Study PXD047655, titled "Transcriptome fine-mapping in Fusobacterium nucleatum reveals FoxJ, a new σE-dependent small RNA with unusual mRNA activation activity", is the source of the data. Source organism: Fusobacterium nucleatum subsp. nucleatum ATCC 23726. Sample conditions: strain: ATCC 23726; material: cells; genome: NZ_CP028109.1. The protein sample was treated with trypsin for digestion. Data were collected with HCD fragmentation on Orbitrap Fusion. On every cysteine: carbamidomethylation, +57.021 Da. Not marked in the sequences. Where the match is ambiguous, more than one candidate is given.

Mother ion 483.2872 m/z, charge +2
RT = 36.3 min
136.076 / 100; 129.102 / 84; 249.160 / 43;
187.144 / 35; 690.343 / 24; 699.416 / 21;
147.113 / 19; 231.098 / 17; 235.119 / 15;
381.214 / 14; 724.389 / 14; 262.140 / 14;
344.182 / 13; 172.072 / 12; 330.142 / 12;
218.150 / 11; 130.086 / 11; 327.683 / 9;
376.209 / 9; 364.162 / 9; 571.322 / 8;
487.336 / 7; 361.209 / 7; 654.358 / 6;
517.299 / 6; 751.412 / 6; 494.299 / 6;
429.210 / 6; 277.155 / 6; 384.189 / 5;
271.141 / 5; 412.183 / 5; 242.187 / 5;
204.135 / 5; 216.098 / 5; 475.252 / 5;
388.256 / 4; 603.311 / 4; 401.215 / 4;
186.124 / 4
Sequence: LKTEIYAK, very high
Modifications: none | Mass error: +0.5 ppm | Species: Fusobacterium nucleatum | Measured neutral mass: 964.560 Da
Matched peaks: y1 (147.113), y2 (218.150), y3 (381.214), y4 (494.299), y6 (724.389), b2 (242.187), y1-H2O (129.102), y1-NH3 (130.086), internal-TEI (344.182), Imm-Y (136.076)
Further peaks fit a co-eluting peptide: YLSGANVDK/2 at m/z 483.75, with y2 (262.140), b2 (277.155), y3 (361.209), y4 (475.252), y6 (603.311), y7 (690.343)